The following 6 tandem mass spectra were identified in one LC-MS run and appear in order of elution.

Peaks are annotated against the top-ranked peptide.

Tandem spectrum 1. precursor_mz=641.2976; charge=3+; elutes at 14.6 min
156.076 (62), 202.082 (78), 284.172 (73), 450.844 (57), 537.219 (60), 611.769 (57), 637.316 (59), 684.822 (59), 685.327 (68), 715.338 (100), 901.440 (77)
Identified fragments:
284.172	y2 +HK
715.338	y6
901.440	y8 +SV
202.082	b2 +NS
Candidate: NSSQHSVGSHSVSSQEHK (90%)
Source protein: Uncharacterized protein (PF3D7_0702500, Q8IC42)

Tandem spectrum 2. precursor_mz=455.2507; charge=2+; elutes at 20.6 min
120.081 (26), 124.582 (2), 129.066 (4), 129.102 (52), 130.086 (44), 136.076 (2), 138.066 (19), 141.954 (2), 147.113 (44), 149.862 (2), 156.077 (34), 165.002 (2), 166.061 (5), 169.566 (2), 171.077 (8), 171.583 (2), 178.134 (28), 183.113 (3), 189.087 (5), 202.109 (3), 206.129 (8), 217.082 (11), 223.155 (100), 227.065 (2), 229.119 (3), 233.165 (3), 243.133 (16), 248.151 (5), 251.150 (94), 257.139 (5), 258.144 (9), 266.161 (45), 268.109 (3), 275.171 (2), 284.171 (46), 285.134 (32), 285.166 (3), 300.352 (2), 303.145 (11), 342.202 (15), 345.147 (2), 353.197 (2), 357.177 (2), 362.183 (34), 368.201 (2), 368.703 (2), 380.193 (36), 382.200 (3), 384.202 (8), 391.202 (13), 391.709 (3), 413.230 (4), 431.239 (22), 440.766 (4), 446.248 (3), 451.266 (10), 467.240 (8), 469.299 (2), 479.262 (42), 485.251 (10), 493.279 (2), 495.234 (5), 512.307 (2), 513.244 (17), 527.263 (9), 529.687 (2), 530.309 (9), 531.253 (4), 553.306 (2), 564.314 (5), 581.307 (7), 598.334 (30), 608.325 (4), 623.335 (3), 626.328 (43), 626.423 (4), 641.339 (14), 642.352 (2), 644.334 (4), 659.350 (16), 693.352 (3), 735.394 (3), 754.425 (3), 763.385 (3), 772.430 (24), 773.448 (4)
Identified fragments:
147.113	y1 +K
284.171	y2 +H
431.239	y3 +F
530.309	y4 +V
659.350	y5 +E
772.430	y6 +L
251.150	b2 +HL
380.193	b3 +E
479.262	b4 +V
626.328	b5 +F
763.385	b6 +H
382.200	b6++
129.102	y1-H2O
130.086	y1-NH3
266.161	y2-H2O
413.230	y3-H2O
641.339	y5-H2O
754.425	y6-H2O
362.183	b3-H2O
223.155	a2
451.266	a4
598.334	a5
735.394	a6
446.248	parent-H2O++
229.119	int(EV)
243.133	int(LE)
257.139	int(FH-CO)
285.134	int(FH)
342.202	int(LEV)
384.202	int(VFH)
513.244	int(EVFH)
120.081	imm(F)
Candidate: HLEVFHK (99%)
Source protein: Glycophorin-binding protein 130 (GBP130, Q8I6U8)

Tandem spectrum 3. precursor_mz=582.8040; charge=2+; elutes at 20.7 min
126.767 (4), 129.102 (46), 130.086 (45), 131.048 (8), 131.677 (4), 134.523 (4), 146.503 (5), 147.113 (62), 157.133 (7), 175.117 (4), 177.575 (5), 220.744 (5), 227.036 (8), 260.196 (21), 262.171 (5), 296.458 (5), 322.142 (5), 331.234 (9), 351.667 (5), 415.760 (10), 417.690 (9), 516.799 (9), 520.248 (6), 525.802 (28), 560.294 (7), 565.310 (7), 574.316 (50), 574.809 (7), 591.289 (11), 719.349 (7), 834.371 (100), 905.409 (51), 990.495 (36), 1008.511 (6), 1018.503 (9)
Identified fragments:
147.113	y1 +K
260.196	y2 +L
331.234	y3 +A
574.316	y5 +QD
520.248	b4
591.289	b5 +A
719.349	b6 +Q
834.371	b7 +D
417.690	b7++
905.409	b8 +A
1018.503	b9 +L
129.102	y1-H2O
130.086	y1-NH3
351.667	b6-NH3++
990.495	a9
Candidate: AREYAQDALK (99%)
Source protein: Aspartyl aminopeptidase (M18AAP, Q8I2J3)

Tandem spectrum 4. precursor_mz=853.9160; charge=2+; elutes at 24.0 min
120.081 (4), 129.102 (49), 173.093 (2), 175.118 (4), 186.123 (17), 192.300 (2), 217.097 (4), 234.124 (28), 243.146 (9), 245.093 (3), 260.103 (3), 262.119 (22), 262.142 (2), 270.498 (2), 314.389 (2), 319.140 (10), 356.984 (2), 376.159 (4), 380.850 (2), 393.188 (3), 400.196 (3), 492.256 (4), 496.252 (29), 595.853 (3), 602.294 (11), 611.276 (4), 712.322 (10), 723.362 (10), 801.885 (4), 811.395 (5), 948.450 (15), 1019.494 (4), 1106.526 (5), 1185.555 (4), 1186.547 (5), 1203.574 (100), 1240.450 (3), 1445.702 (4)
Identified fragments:
175.118	y1 +R
496.252	y4 +SFS
611.276	y5 +D
712.322	y6 +T
811.395	y7 +V
948.450	y8 +H
1019.494	y9 +A
1106.526	y10 +S
1203.574	y11 +P
602.294	y11++
723.362	y14++ +GGK
262.119	b2 +NF
319.140	b3 +G
376.159	b4 +G
1445.702	b14
1185.555	y11-H2O
1186.547	y11-NH3
245.093	b2-NH3
234.124	a2
186.123	int(GK)
243.146	int(GGK)
393.188	int(PSAH)
492.256	int(PSAHV)
120.081	imm(F)
Candidate: NFGGKPSAHVTDSFSR (99%)
Source protein: Translocon component PTEX150 (PF3D7_1436300, Q8ILA1)

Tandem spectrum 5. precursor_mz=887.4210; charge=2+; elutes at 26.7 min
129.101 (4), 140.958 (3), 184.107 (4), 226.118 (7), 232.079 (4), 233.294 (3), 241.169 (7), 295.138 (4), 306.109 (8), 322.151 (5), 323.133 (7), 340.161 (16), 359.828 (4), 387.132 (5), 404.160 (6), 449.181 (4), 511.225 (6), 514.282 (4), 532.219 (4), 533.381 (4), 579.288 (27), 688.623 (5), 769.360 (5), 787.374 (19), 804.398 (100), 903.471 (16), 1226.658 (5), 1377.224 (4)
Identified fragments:
579.288	y5
804.398	y7 +PQ
903.471	y8 +V
340.161	b3 +NPQ
129.101	y1-H2O
787.374	y7-NH3
322.151	b3-H2O
323.133	b3-NH3
184.107	a2
226.118	int(PQ)
404.160	int(QQM(ox))
511.225	int(PQGNN)
532.219	int(QQM(ox)Q)
Candidate: NPQQM(ox)QQVPQGNNFK (90%)
Source protein: Polyadenylate-binding protein (PF3D7_1224300, Q8I5H4)

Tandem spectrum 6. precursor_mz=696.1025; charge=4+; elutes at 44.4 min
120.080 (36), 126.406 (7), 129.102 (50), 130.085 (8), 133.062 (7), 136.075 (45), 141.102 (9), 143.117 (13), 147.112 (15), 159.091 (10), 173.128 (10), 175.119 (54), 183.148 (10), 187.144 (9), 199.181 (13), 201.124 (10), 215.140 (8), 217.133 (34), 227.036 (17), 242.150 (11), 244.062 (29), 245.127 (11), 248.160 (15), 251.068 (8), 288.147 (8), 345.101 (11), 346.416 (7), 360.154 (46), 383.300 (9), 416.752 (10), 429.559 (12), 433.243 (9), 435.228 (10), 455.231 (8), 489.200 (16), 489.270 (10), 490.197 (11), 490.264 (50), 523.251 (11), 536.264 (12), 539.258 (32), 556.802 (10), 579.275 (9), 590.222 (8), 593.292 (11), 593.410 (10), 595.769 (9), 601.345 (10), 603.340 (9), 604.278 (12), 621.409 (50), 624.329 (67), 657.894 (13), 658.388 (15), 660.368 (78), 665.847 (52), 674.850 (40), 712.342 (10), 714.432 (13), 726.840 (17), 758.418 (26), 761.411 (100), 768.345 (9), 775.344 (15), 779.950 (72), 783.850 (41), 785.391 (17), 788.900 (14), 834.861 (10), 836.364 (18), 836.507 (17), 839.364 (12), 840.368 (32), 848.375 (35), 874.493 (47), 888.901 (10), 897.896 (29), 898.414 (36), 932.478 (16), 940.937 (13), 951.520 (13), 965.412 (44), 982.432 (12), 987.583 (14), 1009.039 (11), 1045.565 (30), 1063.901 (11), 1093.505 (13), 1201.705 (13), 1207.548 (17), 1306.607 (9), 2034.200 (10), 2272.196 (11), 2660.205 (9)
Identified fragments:
147.112	y1 +K
248.160	y2 +T
433.243	y4 +NA
490.264	y5 +G
603.340	y6 +L
660.368	y7 +G
761.411	y8 +T
874.493	y9 +I
987.583	y10 +I
288.147	b2 +RM
536.264	b4 +FT
593.292	b5 +G
836.364	b7 +NE
965.412	b8 +E
1093.505	b9 +K
1207.548	b10 +N
604.278	b10++
783.850	b13++ +PFD
848.375	b14++ +E
897.896	b15++ +V
129.102	y1-H2O
130.085	y1-NH3
595.769	b10-NH3++
775.344	b13-NH3++
839.364	b14-H2O++
888.901	b15-H2O++
360.154	int(PFD)
489.200	int(PFDE)
120.080	imm(F)
Candidate: RMFTGNEEKNPFDEVIITGLGNATK (99%)
Source protein: Endonuclease ALBA3 (ALBA3, Q8IJX8)

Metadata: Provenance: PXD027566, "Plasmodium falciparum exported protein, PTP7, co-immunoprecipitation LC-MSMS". The material is from Plasmodium falciparum 3D7. Sample conditions: material: infected red blood cells, mid-trophozoite stage; genotype: PTP7-GFP endogenous tag; treatment: GFP-Trap pull-down of PTP7-GFP; time: mid-trophozoite stage; medium: RPMI 1640 with human serum and AlbuMAX II, human red blood cells; extract: co-immunoprecipitation eluate (GFP-Trap). Proteins were cut into peptides with trypsin. Acquired on Q Exactive HF.